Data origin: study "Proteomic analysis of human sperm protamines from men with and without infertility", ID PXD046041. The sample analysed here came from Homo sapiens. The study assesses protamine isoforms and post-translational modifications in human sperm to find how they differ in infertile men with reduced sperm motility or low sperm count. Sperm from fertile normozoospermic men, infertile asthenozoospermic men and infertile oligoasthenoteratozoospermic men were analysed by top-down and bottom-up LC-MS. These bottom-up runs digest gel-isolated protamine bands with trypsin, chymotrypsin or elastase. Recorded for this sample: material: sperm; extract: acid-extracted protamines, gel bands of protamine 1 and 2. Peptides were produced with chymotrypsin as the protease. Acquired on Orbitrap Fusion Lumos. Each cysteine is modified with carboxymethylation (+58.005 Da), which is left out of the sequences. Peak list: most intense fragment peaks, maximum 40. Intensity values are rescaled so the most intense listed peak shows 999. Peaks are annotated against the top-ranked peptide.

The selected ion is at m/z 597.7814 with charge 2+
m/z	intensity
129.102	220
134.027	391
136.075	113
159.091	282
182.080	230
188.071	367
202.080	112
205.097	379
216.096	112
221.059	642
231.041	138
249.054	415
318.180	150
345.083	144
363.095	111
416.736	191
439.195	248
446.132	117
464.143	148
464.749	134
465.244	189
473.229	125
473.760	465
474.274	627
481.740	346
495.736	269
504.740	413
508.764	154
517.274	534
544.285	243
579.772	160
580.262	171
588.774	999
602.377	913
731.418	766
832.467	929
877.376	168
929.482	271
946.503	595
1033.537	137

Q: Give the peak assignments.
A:
y1	205.097
y2	318.180
y4	602.377
y5	731.418
y6	832.467
y6(2+)	416.736
y7	946.503
y7(2+)	473.760
y8	1033.537
y8(2+)	517.274
b2	249.054
b3	363.095
b4	464.143
b7	877.376
b7(2+)	439.195
b8(2+)	495.736
y7-NH3	929.482
y7-H2O(2+)	464.749
y7-NH3(2+)	465.244
y8-NH3(2+)	508.764
b2-H2O	231.041
b3-H2O	345.083
b4-H2O	446.132
a1	134.027
a2	221.059
precursor-H2O(2+)	588.774
internal SN	202.080
internal NT	216.096
W immonium	159.091

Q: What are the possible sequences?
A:
#1 CSNTEKRLW	0.99

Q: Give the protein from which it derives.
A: Semenogelin-2 (SEMG2, Q02383), residues 159 to 167.